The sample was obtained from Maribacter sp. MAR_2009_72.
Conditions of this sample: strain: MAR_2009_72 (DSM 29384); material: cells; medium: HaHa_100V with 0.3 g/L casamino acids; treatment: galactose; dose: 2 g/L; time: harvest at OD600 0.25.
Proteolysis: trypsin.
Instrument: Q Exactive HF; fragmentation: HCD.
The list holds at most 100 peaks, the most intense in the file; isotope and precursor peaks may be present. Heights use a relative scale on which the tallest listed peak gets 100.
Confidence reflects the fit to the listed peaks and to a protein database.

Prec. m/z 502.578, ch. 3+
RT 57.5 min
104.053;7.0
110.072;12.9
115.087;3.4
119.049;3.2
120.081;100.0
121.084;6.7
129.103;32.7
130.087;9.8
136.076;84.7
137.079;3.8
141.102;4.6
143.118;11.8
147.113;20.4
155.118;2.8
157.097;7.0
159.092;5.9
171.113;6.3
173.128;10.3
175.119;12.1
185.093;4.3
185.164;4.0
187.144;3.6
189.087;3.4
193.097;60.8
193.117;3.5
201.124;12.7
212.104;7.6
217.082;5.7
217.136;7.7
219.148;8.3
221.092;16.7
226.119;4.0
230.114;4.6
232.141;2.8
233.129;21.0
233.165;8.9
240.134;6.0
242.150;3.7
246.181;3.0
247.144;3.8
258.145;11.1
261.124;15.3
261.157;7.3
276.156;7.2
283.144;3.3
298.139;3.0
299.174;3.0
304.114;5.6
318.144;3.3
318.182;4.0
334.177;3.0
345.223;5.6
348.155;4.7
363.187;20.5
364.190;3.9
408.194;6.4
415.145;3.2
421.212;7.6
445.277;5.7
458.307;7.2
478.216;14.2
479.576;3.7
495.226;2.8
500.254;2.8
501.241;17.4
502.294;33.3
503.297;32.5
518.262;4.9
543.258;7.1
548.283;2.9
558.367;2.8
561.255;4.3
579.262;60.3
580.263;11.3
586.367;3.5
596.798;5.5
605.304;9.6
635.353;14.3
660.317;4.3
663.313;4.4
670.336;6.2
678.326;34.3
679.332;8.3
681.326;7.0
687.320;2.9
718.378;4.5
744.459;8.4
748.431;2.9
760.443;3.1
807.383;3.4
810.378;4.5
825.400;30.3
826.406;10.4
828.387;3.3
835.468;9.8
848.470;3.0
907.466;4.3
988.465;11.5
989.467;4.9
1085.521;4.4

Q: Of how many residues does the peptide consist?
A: The peptide has 13 residues.

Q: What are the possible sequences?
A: GYLSPYFVTDSEK - 99%

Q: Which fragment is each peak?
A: 120.081 is Imm-F; 121.084 is Imm-F M+1; 129.103 is y1-H2O; 130.087 is y1-NH3; 136.076 is Imm-Y; 137.079 is Imm-Y M+1; 147.113 is y1; 157.097 is internal-SP-CO; 173.128 is internal-LS-CO; 185.093 is internal-SP; 189.087 is internal-TD-CO; 193.097 is a2; 201.124 is internal-LS; 217.082 is internal-TD; 219.148 is internal-FV-CO; 221.092 is b2; 233.129 is internal-PY-CO; 247.144 is internal-FV; 258.145 is y2-H2O; 261.124 is internal-PY; 276.156 is y2; 304.114 is internal-TDS; 334.177 is b3; 348.155 is internal-SPY; 363.187 is y3; 364.190 is internal-YLS; 408.194 is internal-PYF; 421.212 is b4; 478.216 is y4; 495.226 is internal-SPYF; 500.254 is b5-H2O; 518.262 is b5; 543.258 is y9²⁺; 561.255 is y5-H2O; 579.262 is y5; 580.263 is y5 M+1; 660.317 is y6-H2O; 663.313 is b6-H2O; 678.326 is y6; 679.332 is y6 M+1; 681.326 is b6; 807.383 is y7-H2O; 810.378 is b7-H2O; 825.400 is y7; 826.406 is y7 M+1; 828.387 is b7; 988.465 is y8; 989.467 is y8 M+1; 1085.521 is y9

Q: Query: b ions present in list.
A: b2, b3, b4, b5, b6 and b7.

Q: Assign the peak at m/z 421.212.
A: The ion observed at m/z 421.212 is b4. It represents the first 4 residues (GYLS), charge 1+.

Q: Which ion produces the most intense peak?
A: That peak, m/z 120.081, is Imm-F: the immonium ion of phenylalanine.